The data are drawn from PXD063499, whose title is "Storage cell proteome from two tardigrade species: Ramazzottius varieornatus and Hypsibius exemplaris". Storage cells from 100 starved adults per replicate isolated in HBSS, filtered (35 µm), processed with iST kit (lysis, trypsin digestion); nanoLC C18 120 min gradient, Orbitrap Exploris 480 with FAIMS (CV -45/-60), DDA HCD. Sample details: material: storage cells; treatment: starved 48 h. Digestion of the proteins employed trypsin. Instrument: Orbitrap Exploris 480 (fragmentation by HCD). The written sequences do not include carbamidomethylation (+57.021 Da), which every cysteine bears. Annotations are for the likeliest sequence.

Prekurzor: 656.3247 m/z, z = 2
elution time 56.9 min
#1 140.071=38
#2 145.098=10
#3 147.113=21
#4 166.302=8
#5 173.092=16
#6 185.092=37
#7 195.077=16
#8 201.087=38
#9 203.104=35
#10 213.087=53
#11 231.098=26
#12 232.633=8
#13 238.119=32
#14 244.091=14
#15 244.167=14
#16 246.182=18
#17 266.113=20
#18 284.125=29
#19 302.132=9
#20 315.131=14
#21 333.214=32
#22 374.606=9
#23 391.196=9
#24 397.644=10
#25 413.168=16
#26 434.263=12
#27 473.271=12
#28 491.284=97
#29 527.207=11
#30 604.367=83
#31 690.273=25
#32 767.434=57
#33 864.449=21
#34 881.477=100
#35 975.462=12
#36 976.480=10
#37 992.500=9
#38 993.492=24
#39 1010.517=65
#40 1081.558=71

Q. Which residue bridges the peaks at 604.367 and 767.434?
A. It works out to 163.067, which fits tyrosine (Y) (residue mass 163.063).

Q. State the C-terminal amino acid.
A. It is lysine (K).

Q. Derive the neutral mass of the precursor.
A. Take the m/z, subtract 1.00728, multiply what remains by 2, and you get 1310.635 Da.

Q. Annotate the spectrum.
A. internal-TA-CO (145.098) | y1 (147.113) | internal-TA (173.092) | internal-AE (201.087) | a2 (203.104) | b2-H2O (213.087) | b2 (231.098) | y2 (246.182) | b3-H2O (284.125) | b3 (302.132) | internal-AEN (315.131) | y3 (333.214) | internal-NYL (391.196) | b4-H2O (413.168) | y4 (434.263) | y5-H2O (473.271) | y5 (491.284) | b5-H2O (527.207) | y6 (604.367) | b6-H2O (690.273) | y7 (767.434) | y8-NH3 (864.449) | y8 (881.477) | y9-H2O (992.500) | y9-NH3 (993.492) | y9 (1010.517) | y10 (1081.558)

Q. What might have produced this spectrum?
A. ETAENYLGTSVK, 99%

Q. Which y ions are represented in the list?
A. y1, y2, y3, y4, y5, y6, y7, y8, y9 and y10.